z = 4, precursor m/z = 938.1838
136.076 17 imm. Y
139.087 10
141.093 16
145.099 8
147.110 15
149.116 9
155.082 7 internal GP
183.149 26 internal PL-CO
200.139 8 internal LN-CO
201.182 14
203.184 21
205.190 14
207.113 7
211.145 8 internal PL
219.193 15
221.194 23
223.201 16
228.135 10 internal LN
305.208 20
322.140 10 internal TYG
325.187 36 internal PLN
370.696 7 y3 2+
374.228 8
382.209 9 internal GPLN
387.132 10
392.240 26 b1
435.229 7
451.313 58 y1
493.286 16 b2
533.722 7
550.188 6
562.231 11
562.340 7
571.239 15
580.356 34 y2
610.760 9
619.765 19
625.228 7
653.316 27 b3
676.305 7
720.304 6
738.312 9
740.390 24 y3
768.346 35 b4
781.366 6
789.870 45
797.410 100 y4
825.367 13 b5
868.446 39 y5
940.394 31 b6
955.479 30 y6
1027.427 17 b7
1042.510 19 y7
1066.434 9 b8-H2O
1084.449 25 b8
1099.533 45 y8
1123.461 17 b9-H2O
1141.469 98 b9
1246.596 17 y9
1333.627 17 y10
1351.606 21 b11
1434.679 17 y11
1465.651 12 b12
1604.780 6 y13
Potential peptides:
1) [iTRAQ8plex]-STC[Carbamidomethyl]N[Deamidated]GDSGGPLNLN[Deamidated]GMTYGITSFGSSAGC[Carbamidomethyl]EK[iTRAQ8plex] - 90%
2) [iTRAQ8plex]-STC[Carbamidomethyl]N[Deamidated]GDSGGPLNLNGMTYGITSFGSSAGC[Carbamidomethyl]EK[iTRAQ8plex] picked at isotope +1 - 10%
Deamidation and a 13C precursor both add about 1 Da.
Modifications: an iTRAQ 8-plex tag on the N-terminus, carbamidomethylation on C3, deamidation on N4, deamidation on N14, carbamidomethylation on C29 and an iTRAQ 8-plex tag on K31; Matched intensity: 71%; Bonds covered: 23 of 30; Observed mass: 3748.706 Da; Order not shown by the fragments: P10-L11, L13-Y18, G19-I20

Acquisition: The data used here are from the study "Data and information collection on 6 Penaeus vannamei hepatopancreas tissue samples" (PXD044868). Species sampled: Penaeus vannamei. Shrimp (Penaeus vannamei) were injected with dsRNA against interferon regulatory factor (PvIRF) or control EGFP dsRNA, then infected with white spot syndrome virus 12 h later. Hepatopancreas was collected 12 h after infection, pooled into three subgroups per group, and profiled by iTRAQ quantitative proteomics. Experimental condition: material: hepatopancreas; treatment: white spot syndrome virus infection; time: 12 h post infection. Digested with trypsin. Data acquired on Q Exactive HF.